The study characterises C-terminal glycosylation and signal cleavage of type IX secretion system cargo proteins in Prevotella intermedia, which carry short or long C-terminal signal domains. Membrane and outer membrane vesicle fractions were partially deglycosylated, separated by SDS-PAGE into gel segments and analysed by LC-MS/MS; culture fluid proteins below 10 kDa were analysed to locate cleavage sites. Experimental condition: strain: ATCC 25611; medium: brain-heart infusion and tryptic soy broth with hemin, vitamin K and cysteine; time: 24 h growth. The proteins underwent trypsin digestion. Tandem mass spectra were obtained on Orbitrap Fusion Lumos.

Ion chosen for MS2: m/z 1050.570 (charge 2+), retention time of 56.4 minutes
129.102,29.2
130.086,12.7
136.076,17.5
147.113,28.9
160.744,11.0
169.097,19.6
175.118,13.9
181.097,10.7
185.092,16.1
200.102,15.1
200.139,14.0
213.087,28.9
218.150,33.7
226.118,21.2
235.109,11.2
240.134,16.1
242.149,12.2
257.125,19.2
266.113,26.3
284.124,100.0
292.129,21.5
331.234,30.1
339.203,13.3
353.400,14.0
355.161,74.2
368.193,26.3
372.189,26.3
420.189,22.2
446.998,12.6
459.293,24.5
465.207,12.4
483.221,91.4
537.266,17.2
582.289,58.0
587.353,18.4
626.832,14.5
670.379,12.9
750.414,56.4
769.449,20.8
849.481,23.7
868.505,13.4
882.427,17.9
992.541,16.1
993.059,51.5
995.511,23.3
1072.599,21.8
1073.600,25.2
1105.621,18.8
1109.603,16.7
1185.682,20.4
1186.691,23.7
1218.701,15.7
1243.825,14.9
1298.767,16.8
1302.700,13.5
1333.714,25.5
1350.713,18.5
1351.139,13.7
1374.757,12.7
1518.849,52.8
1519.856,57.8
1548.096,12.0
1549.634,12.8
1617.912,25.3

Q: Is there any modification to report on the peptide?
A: No, nothing to report.

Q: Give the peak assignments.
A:
m/z 147.113: y1 +K
m/z 218.150: y2 +A
m/z 331.234: y3 +I
m/z 459.293: y4 +Q
m/z 587.353: y5 +Q
m/z 750.414: y6 +Y
m/z 849.481: y7 +V
m/z 1617.912: y14
m/z 993.059: y18^2
m/z 213.087: b2 +DP
m/z 284.124: b3 +A
m/z 355.161: b4 +A
m/z 483.221: b5 +Q
m/z 1350.713: b13
m/z 129.102: y1-H2O
m/z 130.086: y1-NH3
m/z 200.139: y2-H2O
m/z 1073.600: y9-H2O
m/z 1186.691: y10-H2O
m/z 1302.700: y11-NH3
m/z 266.113: b3-H2O
m/z 465.207: b5-H2O
m/z 1333.714: b13-NH3
m/z 185.092: a2
m/z 169.097: internal-PA
m/z 200.102: internal-AQ
m/z 240.134: internal-PAA
m/z 242.149: internal-QI
m/z 257.125: internal-QQ
m/z 292.129: internal-YQ
m/z 368.193: internal-PAAQ
m/z 420.189: internal-YQQ
m/z 136.076: immonium Y

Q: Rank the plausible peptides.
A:
1. DPAAQIGKDLLEVYQQIAK, probability 0.99

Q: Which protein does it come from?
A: Dipeptidyl-peptidase (CTI16_10665, A0AAJ3VB84), residues 508 to 526; it is shared, with other genes numbering 3.

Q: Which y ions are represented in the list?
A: y1, y2, y3, y4, y5, y6, y7, y14 and y18.

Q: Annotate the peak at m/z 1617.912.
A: What appears at m/z 1617.912 is y14, namely the last 14 residues (IGKDLLEVYQQIAK), charge 1+.